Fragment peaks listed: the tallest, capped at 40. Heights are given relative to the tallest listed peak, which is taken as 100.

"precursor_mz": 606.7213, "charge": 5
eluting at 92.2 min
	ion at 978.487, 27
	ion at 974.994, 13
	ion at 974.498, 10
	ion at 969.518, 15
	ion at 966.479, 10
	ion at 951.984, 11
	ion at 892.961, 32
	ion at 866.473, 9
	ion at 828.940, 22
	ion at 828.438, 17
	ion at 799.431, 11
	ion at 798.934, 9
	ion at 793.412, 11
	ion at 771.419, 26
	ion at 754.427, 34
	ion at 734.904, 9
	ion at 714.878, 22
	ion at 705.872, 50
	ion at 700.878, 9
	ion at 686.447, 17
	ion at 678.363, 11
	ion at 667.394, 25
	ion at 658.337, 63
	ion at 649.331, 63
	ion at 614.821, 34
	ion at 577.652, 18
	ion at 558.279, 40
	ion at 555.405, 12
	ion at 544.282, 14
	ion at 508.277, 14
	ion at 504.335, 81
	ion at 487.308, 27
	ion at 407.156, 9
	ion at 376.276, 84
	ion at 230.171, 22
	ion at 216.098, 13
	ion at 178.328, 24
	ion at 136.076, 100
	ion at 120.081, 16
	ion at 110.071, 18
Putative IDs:
#1 [+229.1629]-MFLGDNAHLSIINEYLSQSYQK[+229.1629] (99%)
PTMs: a TMT 6/10/11-plex tag on the N-terminus and a TMT 6/10/11-plex tag on K22
Formula: C131[13C]8H215N31[15N]2O40S
Calculated monoisotopic mass: 3028.5734 Da
Precursor error: -1.1 ppm
Bond coverage: 16 of 21
Protein: Ras GTPase-activating-like protein IQGAP1 (IQGAP1, P46940)
Residues whose order the peaks leave open: M1-F2, L3-D5, N6-A7, S17-Q18
Identified fragments: imm H at 110.071, imm F at 120.081, imm Y at 136.076, int. SQ at 216.098, whole tag at 230.171, y1 at 376.276, int. NEY at 407.156, y2-NH3 at 487.308, y2 at 504.335, b2 at 508.277, b8^2+ at 558.279, b9^2+ at 614.821, b10-H2O^2+ at 649.331, b10^2+ at 658.337, y3 at 667.394, b11-H2O^2+ at 705.872, b11^2+ at 714.878, y4 at 754.427, b12^2+ at 771.419, b5 at 793.412, b13^2+ at 828.438, b13^2+ M+1 at 828.940, b14^2+ at 892.961, y6 at 969.518, b15^2+ at 974.498, b15^2+ M+1 at 974.994, b7 at 978.487

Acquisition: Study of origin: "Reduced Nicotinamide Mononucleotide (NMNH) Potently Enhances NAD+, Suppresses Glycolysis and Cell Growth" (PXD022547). Sample source (organism): Homo sapiens. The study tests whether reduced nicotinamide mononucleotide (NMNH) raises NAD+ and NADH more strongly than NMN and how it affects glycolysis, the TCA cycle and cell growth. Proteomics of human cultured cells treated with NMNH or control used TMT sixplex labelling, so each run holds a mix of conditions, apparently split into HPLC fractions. Experimental condition: material: cultured cells. The digesting enzyme was trypsin. Which instrument and fragmentation? Orbitrap Fusion Lumos and HCD.